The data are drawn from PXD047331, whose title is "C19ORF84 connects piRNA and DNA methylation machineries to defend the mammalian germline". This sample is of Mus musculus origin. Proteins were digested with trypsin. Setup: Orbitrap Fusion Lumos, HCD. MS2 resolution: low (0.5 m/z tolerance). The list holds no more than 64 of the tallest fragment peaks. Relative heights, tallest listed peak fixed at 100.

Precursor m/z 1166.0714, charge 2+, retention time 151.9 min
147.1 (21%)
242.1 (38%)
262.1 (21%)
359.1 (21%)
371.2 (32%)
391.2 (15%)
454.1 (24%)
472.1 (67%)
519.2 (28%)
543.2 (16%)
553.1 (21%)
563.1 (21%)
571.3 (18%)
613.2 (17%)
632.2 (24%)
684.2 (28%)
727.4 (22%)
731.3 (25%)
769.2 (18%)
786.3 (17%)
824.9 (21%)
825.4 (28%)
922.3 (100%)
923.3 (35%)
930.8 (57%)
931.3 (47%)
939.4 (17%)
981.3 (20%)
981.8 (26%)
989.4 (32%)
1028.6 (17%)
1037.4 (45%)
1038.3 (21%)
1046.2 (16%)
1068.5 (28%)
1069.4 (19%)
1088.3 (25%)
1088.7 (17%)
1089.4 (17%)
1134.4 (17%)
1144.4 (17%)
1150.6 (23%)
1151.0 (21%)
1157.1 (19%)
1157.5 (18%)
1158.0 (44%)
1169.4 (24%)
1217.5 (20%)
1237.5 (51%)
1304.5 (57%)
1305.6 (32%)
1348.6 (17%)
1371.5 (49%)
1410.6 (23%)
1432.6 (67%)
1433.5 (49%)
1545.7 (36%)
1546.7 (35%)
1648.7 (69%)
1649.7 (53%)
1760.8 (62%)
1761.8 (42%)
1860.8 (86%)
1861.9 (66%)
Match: LENDVSQLQSEVEEVIQESR
ID confidence: 0.99
Mods: none; Formula: C96H159N27O40; Calculated monoisotopic mass: 2330.1238 Da; Precursor error: +1.9 ppm; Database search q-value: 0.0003; From protein: Myosin-8 (Myh8, P13542); Measured neutral mass: 2330.128 Da
Annotation:
y2 262.1
y3 391.2
y4 519.2
y5 632.2
y6 731.3
y8 989.4
y9 1088.7
y10 1217.5
y11 1304.5
y12 1432.6
y13 1545.7
y15 1760.8
y16^2 930.8
b4 472.1
b5 571.3
b7 786.3
b4-H2O 454.1
b5-H2O 553.1
b7-NH3 769.2
a5 543.2
parent-H2O^2 1157.1
parent-NH3^2 1158.0
y11 13C 1305.6
y12 13C 1433.5
y13 13C 1546.7
y15 13C 1761.8